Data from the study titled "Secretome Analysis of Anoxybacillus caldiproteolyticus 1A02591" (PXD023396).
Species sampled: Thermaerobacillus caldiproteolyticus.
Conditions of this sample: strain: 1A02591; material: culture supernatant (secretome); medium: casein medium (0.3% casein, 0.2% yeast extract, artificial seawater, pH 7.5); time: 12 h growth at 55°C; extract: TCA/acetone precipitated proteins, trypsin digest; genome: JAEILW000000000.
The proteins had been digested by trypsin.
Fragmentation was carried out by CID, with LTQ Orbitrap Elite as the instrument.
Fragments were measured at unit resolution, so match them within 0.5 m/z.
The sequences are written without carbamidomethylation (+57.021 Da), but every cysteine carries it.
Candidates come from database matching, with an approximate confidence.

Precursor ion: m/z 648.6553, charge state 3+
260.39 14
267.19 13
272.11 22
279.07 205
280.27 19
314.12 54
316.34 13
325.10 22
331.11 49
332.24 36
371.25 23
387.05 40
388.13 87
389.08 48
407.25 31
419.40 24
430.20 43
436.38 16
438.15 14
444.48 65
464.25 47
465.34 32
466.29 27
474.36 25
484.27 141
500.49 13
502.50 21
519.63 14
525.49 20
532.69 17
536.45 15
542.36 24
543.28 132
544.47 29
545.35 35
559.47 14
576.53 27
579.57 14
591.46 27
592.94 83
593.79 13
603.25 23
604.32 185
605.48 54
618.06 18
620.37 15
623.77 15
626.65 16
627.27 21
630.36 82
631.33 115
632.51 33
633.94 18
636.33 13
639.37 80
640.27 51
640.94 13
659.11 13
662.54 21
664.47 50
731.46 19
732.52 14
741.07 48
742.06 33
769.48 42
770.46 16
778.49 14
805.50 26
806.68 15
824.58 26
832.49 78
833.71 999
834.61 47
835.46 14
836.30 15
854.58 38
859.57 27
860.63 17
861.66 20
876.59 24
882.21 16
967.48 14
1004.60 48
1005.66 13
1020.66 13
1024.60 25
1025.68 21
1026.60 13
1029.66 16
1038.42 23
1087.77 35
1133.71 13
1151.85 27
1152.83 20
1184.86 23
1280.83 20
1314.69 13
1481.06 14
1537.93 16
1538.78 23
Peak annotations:
279.07,y2
407.25,y3
464.25,y4
664.47,y6
805.50,b7
876.59,b8
1004.60,b9
576.53,b10^2
741.07,b13^2
769.48,b14^2
833.71,b15^2
806.68,b7+i
1005.66,b9+i
Peptide: HLTPEQVAQFEAEGKPY
Certainty: confident
Modified residues: none | Calculated monoisotopic mass: 1942.9425 Da | Matched intensity: 36% | Backbone bonds with an ion: 8 of 16 | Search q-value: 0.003 | Protein's organism: Thermaerobacillus caldiproteolyticus